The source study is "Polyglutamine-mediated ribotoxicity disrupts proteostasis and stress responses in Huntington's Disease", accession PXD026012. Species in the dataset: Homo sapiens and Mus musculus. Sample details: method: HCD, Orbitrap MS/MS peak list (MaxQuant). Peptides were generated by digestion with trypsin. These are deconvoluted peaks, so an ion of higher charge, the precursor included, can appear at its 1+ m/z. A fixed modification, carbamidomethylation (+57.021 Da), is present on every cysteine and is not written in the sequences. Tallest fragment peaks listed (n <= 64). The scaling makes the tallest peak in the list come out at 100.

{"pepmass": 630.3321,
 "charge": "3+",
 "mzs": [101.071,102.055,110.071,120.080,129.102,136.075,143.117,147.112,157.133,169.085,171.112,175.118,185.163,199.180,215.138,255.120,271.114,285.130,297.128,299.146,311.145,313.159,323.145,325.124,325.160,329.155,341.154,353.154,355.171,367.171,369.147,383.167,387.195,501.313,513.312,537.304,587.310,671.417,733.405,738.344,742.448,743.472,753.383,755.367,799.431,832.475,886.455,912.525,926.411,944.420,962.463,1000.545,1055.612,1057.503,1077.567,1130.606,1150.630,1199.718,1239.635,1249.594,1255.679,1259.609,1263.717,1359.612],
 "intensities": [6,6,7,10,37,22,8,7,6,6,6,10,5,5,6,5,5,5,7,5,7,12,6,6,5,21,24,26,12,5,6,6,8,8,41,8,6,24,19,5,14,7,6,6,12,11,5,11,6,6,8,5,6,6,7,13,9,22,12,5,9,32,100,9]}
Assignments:
- 147.112: y1 +K
- 733.405: y6
- 832.475: y7 +V
- 944.420: b7
- 1057.503: b8 +L
- 129.102: y1-H2O
- 926.411: b7-H2O
- 102.055: imm. E
- 136.075: imm. Y
Hits:
  CSRYLYTLVITDKEK 90%
Molecular formula: C84H137N21O26S; Monoisotopic mass: 1887.9764 Da; Intensity explained: 16%; Order not shown by the fragments: C1-T7, I10-E14